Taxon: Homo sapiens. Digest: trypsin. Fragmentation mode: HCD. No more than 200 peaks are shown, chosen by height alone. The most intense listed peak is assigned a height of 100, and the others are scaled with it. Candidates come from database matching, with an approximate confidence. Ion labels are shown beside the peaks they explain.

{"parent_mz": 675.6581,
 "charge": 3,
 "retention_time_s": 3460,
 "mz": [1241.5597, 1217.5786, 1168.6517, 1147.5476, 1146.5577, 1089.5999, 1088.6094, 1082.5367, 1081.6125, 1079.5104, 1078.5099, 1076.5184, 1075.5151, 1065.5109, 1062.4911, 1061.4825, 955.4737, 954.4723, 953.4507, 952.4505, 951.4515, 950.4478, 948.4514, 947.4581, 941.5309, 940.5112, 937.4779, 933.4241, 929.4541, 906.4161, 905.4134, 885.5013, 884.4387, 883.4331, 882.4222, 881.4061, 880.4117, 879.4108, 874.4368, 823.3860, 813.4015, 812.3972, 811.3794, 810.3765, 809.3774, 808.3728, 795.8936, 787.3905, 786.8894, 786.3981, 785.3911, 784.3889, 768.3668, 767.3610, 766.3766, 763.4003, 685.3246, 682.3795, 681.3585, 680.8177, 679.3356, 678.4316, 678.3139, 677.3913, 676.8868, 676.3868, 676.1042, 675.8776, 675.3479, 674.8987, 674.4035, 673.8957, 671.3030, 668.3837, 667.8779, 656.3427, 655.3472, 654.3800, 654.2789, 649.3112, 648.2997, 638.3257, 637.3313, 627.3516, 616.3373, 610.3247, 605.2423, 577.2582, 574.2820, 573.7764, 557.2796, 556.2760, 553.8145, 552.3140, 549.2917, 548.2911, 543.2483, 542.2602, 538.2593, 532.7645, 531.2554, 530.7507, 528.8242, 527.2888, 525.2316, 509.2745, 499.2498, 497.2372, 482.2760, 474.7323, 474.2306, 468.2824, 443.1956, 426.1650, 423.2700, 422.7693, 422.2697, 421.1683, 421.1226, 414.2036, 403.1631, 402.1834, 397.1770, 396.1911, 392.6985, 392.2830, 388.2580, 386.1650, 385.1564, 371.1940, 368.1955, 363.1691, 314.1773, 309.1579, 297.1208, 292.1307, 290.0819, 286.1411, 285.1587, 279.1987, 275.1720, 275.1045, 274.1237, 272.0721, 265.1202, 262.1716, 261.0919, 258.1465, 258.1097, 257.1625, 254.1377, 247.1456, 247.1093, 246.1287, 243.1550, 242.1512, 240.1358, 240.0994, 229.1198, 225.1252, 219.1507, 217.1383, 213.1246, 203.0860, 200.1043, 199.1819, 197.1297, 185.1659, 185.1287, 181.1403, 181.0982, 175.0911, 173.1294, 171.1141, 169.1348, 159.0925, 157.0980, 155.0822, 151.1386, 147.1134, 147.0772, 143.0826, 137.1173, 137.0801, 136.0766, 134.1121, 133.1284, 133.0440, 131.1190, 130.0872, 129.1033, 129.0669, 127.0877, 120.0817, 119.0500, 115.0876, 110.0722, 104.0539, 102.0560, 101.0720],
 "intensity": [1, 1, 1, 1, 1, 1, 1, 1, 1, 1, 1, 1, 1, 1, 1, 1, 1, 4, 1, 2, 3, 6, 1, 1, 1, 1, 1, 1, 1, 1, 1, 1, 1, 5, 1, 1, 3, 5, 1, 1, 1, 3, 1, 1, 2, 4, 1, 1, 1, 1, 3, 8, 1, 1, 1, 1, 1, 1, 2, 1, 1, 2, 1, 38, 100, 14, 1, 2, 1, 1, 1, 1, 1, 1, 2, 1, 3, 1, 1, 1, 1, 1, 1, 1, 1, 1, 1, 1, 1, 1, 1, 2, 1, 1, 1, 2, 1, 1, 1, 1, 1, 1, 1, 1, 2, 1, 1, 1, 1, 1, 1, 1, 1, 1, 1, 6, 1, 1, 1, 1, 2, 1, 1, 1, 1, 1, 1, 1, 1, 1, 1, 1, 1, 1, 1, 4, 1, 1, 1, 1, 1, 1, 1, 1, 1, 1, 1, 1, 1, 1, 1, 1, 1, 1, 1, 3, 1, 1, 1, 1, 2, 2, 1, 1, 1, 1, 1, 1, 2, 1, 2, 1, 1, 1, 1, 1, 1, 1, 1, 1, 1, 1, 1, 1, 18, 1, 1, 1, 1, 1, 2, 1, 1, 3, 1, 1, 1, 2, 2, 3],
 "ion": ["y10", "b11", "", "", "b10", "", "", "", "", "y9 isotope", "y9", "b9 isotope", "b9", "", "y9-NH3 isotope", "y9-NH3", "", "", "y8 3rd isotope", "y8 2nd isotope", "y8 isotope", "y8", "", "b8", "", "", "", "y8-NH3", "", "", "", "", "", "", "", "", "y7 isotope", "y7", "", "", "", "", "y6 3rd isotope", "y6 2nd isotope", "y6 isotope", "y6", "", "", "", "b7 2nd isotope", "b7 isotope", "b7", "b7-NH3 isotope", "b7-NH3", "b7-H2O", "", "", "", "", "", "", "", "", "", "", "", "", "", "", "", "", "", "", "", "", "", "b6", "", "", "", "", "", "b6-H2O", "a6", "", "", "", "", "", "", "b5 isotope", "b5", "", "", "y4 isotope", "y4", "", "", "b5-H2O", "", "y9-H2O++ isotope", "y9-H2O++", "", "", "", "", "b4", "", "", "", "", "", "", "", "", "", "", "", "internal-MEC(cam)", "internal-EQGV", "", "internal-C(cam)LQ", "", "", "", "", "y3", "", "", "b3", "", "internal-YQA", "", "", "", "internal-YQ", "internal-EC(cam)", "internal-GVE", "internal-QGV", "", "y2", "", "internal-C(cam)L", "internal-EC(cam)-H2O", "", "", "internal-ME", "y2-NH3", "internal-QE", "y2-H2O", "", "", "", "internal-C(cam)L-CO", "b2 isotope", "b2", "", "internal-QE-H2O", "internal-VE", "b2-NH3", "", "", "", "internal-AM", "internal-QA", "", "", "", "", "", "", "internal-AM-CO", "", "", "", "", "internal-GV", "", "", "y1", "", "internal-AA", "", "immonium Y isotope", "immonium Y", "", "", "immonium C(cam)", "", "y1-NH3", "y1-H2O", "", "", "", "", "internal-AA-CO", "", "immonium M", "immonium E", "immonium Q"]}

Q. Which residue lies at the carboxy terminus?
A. K, lysine.

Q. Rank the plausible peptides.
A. IQEQGVEYQAAMEC(cam)LQK
Conf.: high

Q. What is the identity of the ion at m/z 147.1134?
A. The peak at m/z 147.1134 comes from y1, that is, the last residue (K), charge 1+.

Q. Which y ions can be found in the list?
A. y1, y2, y3, y4, y6, y7, y8, y9 and y10.

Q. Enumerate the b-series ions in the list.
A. b2, b3, b4, b5, b6, b7, b8, b9, b10 and b11.